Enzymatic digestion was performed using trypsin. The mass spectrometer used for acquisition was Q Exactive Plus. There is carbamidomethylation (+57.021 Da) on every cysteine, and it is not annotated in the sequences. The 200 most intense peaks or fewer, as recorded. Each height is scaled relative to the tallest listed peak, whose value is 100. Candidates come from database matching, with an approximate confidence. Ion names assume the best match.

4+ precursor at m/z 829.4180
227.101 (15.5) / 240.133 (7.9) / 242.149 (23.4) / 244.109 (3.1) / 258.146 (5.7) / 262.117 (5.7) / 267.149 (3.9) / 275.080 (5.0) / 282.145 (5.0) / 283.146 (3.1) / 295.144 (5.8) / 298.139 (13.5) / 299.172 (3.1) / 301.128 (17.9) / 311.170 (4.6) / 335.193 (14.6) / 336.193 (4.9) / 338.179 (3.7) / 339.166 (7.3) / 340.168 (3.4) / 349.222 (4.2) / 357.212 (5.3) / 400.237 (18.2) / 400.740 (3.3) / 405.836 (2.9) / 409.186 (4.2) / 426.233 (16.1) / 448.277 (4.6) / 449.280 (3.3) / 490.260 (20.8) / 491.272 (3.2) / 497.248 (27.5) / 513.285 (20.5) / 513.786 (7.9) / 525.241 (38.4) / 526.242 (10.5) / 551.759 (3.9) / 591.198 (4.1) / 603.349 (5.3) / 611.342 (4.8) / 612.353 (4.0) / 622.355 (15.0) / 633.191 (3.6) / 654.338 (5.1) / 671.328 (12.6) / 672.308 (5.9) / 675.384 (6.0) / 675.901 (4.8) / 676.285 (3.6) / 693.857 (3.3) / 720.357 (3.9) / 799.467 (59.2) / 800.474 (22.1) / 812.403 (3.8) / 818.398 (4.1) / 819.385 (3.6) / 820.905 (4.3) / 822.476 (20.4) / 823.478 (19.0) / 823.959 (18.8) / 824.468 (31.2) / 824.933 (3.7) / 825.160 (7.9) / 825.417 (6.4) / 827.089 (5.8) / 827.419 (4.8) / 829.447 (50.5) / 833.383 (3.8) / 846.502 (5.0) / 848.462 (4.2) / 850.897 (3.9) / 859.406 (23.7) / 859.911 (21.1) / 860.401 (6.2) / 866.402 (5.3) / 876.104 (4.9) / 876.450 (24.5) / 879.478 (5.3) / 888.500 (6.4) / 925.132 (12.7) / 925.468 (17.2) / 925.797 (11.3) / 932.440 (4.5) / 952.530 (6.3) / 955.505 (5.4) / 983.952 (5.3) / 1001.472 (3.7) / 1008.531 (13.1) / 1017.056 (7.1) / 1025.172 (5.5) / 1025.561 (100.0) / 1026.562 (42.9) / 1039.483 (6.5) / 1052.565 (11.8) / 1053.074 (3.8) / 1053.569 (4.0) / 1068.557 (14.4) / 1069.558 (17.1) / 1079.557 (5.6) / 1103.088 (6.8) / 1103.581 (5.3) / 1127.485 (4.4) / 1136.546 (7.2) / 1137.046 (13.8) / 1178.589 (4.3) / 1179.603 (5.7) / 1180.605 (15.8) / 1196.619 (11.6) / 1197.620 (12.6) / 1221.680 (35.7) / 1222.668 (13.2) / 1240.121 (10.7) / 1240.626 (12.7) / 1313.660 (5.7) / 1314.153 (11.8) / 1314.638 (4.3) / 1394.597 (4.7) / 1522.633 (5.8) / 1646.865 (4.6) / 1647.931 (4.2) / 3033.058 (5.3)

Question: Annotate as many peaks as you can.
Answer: 490.260 y4 | 603.349 y5 | 799.467 y7 | 400.237 y7++ | 1025.561 y9 | 513.285 y9++ | 1221.680 y11 | 611.342 y11++ | 675.384 y12++ | 823.959 y15++ | 952.530 y17++ | 1017.056 y18++ | 1052.565 y19++ | 1103.088 y20++ | 1240.121 y22++ | 827.089 y22+++ | 1313.660 y23++ | 876.104 y23+++ | 925.132 y24+++ | 1025.172 y27+++ | 242.149 b2 | 299.172 b3 | 258.146 y2-NH3 | 1008.531 y9-NH3 | 282.145 b3-NH3 | 338.179 b4-H2O | 339.166 b4-NH3 | 525.241 b5-NH3 | 671.328 b6-H2O | 672.308 b6-NH3 | 818.398 b7-H2O | 819.385 b7-NH3 | 932.440 b8-H2O | 1394.597 b12-NH3 | 1522.633 b13-H2O | 1136.546 b20-H2O++ | 1137.046 b20-NH3++ | 825.160 p-NH3++++ | 227.101 PE internal | 244.109 GW internal | 262.117 FN internal | 267.149 FF-CO internal | 275.080 NC internal | 295.144 FF internal | 298.139 PAE internal | 301.128 GGW internal | 409.186 FFN internal | 426.233 EKPA internal | 622.355 PAEKPV internal | 340.168 b4-NH3 M+1 | 400.740 y7++ M+1 | 513.786 y9++ M+1 | 526.242 b5-NH3 M+1 | 800.474 y7 M+1 | 824.468 y15++ M+1 | 825.417 p-NH3++++ M+1 | 827.419 y22+++ M+1 | 925.468 y24+++ M+1 | 925.797 y24+++ M+2 | 1026.562 y9 M+1 | 1053.074 y19++ M+1 | 1053.569 y19++ M+2 | 1103.581 y20++ M+1 | 1240.626 y22++ M+1 | 1314.153 y23++ M+1

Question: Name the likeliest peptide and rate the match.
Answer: QLGGWFFNCTAEEKPAEKPVPEPVISQQK
ID confidence: 99%

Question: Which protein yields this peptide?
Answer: Serine aminopeptidase S33 domain-containing protein (TGGT1_286580, S7UP07), residues 816 to 844.

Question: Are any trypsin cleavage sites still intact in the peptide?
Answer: Count: 0.

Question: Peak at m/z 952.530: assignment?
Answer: m/z 952.530 is identified as y17++, representing the last 17 residues (EKPAEKPVPEPVISQQK), charge 2+.

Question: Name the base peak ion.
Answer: m/z 1025.561 is labelled y9, which refers to the last 9 residues (PEPVISQQK), charge 1+.